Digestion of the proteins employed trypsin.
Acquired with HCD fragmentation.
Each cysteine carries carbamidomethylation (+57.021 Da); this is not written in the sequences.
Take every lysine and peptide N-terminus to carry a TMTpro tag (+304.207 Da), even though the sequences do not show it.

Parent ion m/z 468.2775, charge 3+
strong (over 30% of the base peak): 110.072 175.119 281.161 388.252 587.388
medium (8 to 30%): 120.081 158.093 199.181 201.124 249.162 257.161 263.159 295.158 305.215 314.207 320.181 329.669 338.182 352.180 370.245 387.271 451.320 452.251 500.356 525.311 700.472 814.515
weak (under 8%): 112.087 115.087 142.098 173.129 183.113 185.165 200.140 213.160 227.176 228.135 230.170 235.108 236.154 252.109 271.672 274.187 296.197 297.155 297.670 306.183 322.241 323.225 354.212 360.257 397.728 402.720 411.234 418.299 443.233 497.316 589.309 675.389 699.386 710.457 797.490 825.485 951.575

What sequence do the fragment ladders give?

The precursor has m/z 468.2775 and charge 3+, which gives a neutral mass of 1401.811 Da.

Beginning at water plus a proton (19.018), read the y ions from the C-terminus:
y1 175.119: +156.101 = R
y2 274.187: +99.068 = V
y3 387.271: +113.084 = L/I
y4 500.356: +113.085 = L/I
y5 587.388: +87.032 = S
y6 700.472: +113.084 = L/I
y7 814.515: +114.043 = N
y8 951.575: +137.060 = H
MH+ exceeds the last y ion by 451.24, corresponding to M(+15.99) with the terminal +304.21

b series, reading in from the N-terminus, initial value a proton (1.007):
b1 452.251: +451.244 = M(+15.99) with the terminal +304.21
b2 589.309: +137.058 = H

The peptide that matches is M(ox)HNLSILVR, with a calculated mass of 1401.809 Da. These steps cannot tell L from I.

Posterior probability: 99%
Labelled peaks: H immonium (110.072), R-NH3 immonium (112.087), y1-NH3 (158.093), int. LS-CO (173.129), y1 (175.119), int. LS-H2O (183.113), int. LV-CO (185.165), int. IL-CO (199.181), int. NL-CO (200.140), int. LS (201.124), int. LV (213.160), int. IL (227.176), int. NL (228.135), int. HN (252.109), y2-NH3 (257.161), y2 (274.187), b2^2 (295.158), int. LSI-H2O (296.197), cleaved tag (305.215), int. LSI (314.207), b3^2 (352.180), y3-NH3 (370.245), y3 (387.271), b5-H2O^2 (443.233), b1 (452.251), y4 (500.356), b2-CH4SO (525.311), y5 (587.388), b2 (589.309), y6 (700.472), y7-NH3 (797.490), y7 (814.515), y8 (951.575)